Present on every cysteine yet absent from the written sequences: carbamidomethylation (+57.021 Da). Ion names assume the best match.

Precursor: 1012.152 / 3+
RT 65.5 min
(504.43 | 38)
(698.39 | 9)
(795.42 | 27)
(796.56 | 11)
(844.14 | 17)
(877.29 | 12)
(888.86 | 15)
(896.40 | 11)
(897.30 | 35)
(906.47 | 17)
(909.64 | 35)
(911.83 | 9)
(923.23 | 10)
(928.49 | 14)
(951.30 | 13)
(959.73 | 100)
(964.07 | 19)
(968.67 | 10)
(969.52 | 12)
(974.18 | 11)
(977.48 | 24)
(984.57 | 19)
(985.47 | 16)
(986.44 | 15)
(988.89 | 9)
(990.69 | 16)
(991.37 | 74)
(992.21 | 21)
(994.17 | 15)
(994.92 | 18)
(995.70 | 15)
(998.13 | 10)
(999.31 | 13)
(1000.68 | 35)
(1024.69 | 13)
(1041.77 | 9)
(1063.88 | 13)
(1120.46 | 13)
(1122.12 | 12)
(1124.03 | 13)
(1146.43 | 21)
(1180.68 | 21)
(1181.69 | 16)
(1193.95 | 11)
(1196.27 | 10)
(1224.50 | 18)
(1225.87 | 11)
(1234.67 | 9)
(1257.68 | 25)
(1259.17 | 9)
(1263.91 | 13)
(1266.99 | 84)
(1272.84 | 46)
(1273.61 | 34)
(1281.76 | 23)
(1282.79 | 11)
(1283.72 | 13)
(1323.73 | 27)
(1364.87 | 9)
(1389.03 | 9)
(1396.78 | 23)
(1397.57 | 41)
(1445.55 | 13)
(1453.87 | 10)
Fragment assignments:
m/z 504.43: y4
m/z 698.39: y6 +GH
m/z 795.42: y7 +P
m/z 909.64: y8 +N
m/z 1024.69: y9 +D
m/z 1281.76: y12 +TGV
m/z 1272.84: y23²⁺
m/z 1396.78: y25²⁺ +M(+15.99)T
m/z 1063.88: b19²⁺
m/z 1120.46: b20²⁺ +N
m/z 1180.68: y11 or y21²⁺
m/z 1224.50: b11 or y22²⁺
m/z 796.56: y7 13C
m/z 1282.79: y12 13C
Peptide call: NKM(+15.99)TPSGYTLDQCIQTGVDNPGHPFIK
Confidence: high
Modified residues: oxidation on M3
Calculated monoisotopic mass: 3033.4324 Da
Share of listed intensity explained: 23%
Bonds covered: 8 of 26
Residues the ladder does not order: N1-K2, M3-T4, P5-Q15, T16-V18, G22-H23, P24-K27

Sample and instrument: The sample under study is from Mus musculus. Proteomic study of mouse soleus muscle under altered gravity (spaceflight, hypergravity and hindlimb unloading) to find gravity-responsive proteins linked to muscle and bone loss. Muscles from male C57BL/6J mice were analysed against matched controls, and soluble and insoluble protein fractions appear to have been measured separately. Soleus muscle proteins, apparently split into soluble and insoluble fractions, tryptic digestion, LC-MS/MS data-dependent acquisition on LTQ Orbitrap Elite; Mascot search against UniProt, 1% FDR; label-free quantification in Progenesis. Experimental condition: strain: C57BL/6J; material: soleus muscle; treatment: hypergravity. Proteins were digested with trypsin. Data acquired on LTQ Orbitrap Elite. Fragment tolerance: 0.5 m/z.